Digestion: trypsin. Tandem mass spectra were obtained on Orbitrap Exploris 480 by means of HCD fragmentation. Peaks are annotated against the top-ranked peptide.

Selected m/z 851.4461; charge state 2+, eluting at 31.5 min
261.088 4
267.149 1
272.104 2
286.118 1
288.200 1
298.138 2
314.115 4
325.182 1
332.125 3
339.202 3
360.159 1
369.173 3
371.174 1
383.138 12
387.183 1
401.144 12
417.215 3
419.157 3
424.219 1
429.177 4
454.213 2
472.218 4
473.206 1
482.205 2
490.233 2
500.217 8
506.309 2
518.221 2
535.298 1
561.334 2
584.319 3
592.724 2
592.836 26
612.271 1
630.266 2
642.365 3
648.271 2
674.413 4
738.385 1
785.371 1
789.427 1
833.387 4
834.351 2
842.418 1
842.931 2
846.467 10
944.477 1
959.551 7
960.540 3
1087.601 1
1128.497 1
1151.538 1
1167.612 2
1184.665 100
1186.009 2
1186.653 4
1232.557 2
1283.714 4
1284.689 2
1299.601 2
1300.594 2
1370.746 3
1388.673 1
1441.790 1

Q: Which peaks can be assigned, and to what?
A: 288.200 (y2), 561.334 (y5), 674.413 (y6), 789.427 (y7), 846.467 (y8), 959.551 (y9), 1087.601 (y10), 1184.665 (y11), 592.836 (y11 2+), 1283.714 (y12), 642.365 (y12 2+), 1370.746 (y13), 1441.790 (y14), 261.088 (b2), 332.125 (b3), 419.157 (b4), 518.221 (b5), 535.298 (y10-H2O 2+), 1167.612 (y11-NH3), 584.319 (y11-NH3 2+), 314.115 (b3-H2O), 401.144 (b4-H2O), 500.217 (b5-H2O), 842.418 (p-H2O 2+), 842.931 (p-NH3 2+), 325.182 (internal VPQ), 339.202 (internal PQL), 387.183 (internal GDIT)

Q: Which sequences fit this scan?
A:
* EMASVPQLGDITTAIR [confident]

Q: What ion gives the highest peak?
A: Identity of m/z 1184.665: y11 - the last 11 residues (PQLGDITTAIR), charge 1+.

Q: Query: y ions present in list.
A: y2, y5, y6, y7, y8, y9, y10, y11, y12, y13 and y14.

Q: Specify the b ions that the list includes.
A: b2, b3, b4 and b5.